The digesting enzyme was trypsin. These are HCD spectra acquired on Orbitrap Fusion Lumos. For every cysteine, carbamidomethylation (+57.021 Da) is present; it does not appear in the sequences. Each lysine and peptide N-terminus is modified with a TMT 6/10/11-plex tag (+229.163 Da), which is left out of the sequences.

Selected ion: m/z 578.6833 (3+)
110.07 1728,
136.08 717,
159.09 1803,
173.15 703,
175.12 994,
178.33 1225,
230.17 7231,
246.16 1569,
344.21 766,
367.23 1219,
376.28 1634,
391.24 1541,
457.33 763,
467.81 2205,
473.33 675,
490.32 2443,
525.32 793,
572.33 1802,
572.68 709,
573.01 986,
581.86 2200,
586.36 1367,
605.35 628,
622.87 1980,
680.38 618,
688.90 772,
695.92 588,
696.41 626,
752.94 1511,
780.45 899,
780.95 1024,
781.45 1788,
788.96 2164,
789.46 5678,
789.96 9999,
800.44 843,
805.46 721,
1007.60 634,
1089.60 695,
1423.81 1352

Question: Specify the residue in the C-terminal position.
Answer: The residue is lysine (K).

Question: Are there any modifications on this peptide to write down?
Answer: Modifications to report: none.

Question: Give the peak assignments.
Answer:
* 230.17 = whole tag
* 344.21 = b1
* 376.28 = y1
* 490.32 = y2
* 572.33 = b3
* 572.68 = parent-H2O^3
* 573.01 = parent-NH3^3
* 581.86 = y6^2
* 605.35 = y3
* 622.87 = b7^2
* 695.92 = y8^2
* 805.46 = y5

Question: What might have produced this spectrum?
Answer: NLDKSIDNK
Match confidence: confident

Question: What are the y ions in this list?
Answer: y1, y2, y3, y5, y6 and y8.

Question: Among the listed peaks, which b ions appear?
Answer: b1, b3 and b7.